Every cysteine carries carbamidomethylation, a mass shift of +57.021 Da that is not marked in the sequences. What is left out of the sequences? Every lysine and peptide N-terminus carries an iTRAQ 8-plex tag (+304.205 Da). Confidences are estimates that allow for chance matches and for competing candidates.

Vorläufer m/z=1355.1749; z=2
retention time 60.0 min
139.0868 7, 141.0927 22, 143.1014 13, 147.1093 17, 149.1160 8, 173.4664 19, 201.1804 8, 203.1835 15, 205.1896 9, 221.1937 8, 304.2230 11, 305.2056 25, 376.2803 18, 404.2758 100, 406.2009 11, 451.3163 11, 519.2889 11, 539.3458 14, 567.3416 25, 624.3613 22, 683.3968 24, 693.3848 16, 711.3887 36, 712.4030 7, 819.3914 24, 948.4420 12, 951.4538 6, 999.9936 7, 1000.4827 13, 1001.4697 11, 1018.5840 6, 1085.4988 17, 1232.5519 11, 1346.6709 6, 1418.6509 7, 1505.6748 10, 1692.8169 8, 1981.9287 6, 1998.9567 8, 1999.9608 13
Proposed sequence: VYGSPPISVSWFHEGNEISSGR (0.99)
Modifications: only the fixed ones
Chemical formula: C115[13C]7H181N32[15N]O37
Mass error: -5.5 ppm
Bond coverage: 14 of 21
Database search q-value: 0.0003
From protein: Titin (A0A480SN35)
Residues: 3172-3193
Organism: Sus scrofa
Ion assignments: 376.28 is a1; 404.28 is b1; 406.20 is y4; 519.29 is y5; 539.35 is a2; 567.34 is b2; 624.36 is b3; 683.40 is a4; 693.38 is b4-H2O; 711.39 is b4; 819.39 is y8; 948.44 is y9; 951.45 is y17++; 999.99 is y18++; 1018.58 is b7; 1085.50 is y10; 1232.55 is y11; 1346.67 is precursor-NH3++; 1418.65 is y12; 1505.67 is y13; 1981.93 is y18-NH3; 1998.96 is y18; 1999.96 is y18 13C

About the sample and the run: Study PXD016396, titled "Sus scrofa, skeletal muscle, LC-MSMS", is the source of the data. Biological source: Sus scrofa domesticus. The sample: run type: fraction series; strain: Duroc x Landrace x Large White crossbred; material: longissimus dorsi skeletal muscle; multiplexed diets: control (1.31% lysine), lysine deficiency (0.83% lysine), lysine rescue, pooled reference; fraction: 8. Proteolytic enzyme: trypsin. Acquisition details: instrument Orbitrap Fusion, fragmentation HCD.